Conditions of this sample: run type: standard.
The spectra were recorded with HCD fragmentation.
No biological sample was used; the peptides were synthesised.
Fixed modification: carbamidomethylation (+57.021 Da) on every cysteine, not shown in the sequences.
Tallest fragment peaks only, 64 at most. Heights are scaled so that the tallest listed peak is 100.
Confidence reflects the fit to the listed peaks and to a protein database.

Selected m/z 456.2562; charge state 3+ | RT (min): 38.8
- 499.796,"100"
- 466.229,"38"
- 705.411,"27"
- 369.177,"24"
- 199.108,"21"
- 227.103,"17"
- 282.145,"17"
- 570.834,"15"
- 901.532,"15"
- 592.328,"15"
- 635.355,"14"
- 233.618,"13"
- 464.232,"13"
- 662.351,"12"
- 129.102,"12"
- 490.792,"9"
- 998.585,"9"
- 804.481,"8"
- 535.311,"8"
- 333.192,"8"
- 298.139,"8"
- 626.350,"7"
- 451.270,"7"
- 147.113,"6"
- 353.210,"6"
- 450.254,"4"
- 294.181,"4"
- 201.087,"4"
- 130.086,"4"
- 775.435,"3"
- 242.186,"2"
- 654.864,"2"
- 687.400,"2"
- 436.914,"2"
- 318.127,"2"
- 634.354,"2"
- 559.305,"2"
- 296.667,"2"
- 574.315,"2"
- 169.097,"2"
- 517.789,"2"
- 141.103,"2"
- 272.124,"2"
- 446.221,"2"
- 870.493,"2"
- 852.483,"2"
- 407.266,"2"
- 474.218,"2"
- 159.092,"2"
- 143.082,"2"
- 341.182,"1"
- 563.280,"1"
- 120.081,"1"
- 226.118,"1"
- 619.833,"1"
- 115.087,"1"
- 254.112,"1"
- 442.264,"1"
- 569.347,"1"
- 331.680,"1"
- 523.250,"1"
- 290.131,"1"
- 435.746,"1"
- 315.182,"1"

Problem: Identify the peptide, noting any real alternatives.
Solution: PEAAPPVLKMWK
Chance of being right: 99%

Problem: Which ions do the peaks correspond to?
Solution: 147.113 y1+, 333.192 y2+, 464.232 y3+, 592.328 y4+, 296.667 y4++, 705.411 y5+, 353.210 y5++, 804.481 y6+, 901.532 y7+, 451.270 y7++, 998.585 y8+, 499.796 y8++, 535.311 y9++, 570.834 y10++, 635.355 y11++, 227.103 b2+, 298.139 b3+, 369.177 b4+, 466.229 b5+, 563.280 b6+, 662.351 b7+, 775.435 b8+, 517.789 b10++, 129.102 y1-H2O+, 130.086 y1-NH3+, 315.182 y2-H2O+, 446.221 y3-H2O+, 574.315 y4-H2O+, 626.350 y11-H2O++, 199.108 a2+, 341.182 a4+, 634.354 a7+, 450.254 p-H2O+++, 115.087 int(AA-CO), 141.103 int(AP-CO), 143.082 int(AA), 169.097 int(AP), 201.087 int(EA), 242.186 int(LK), 254.112 int(EAA-H2O), 272.124 int(EAA), 290.131 int(MW-CO), 294.181 int(PPV), 318.127 int(MW), 407.266 int(PPVL), 559.305 int(LKMW), 569.347 int(PVLKM), 159.092 Imm-W

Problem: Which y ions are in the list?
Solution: y1, y2, y3, y4, y5, y6, y7, y8, y9, y10 and y11.

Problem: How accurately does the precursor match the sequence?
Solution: With a calculated m/z of 456.2566, the error comes to -0.8 ppm.

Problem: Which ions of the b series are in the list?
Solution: b2, b3, b4, b5, b6, b7, b8 and b10.